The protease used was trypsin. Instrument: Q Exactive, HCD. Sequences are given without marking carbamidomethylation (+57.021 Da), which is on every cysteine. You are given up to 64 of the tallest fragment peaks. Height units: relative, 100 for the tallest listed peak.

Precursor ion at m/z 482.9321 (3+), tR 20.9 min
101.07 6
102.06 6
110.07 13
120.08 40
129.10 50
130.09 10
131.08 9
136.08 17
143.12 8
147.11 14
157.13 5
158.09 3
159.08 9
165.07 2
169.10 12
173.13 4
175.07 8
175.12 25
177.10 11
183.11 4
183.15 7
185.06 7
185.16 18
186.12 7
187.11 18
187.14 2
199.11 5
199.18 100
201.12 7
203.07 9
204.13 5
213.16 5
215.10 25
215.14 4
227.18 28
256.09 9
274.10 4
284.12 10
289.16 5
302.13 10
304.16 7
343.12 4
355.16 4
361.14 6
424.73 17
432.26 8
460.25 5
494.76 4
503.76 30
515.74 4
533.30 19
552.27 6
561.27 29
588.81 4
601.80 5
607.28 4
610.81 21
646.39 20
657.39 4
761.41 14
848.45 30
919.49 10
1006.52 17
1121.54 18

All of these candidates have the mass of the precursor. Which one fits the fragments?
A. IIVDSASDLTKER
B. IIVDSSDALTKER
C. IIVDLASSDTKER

A = IIVDSASDLTKER. Ion types: b and y; matched: 16 for A, 13 for B and 10 for C.

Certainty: 99%
Fragment ions: 102.06 -> E immonium; 131.08 -> SA-CO internal; 158.09 -> y_1-NH3; 159.08 -> SA internal; 175.07 -> DS-CO internal; 175.12 -> y_1; 185.06 -> DS-H2O internal; 185.16 -> IV-CO internal; 187.11 -> VD-CO internal; 187.14 -> LT-CO internal; 199.18 -> a_2; 203.07 -> DS internal; 213.16 -> IV internal; 215.10 -> VD internal; 215.14 -> LT internal; 227.18 -> b_2; 256.09 -> DSA-H2O internal; 274.10 -> DSA internal; 284.12 -> VDS-H2O internal; 302.13 -> VDS internal; 304.16 -> y_2; 361.14 -> DSAS internal; 424.73 -> y_7(2+); 432.26 -> y_3; 460.25 -> y_8(2+); 494.76 -> y_9-H2O(2+); 503.76 -> y_9(2+); 533.30 -> y_4; 552.27 -> y_10-H2O(2+); 561.27 -> y_10(2+); 601.80 -> y_11-H2O(2+); 610.81 -> y_11(2+); 646.39 -> y_5; 761.41 -> y_6; 848.45 -> y_7; 919.49 -> y_8; 1006.52 -> y_9; 1121.54 -> y_10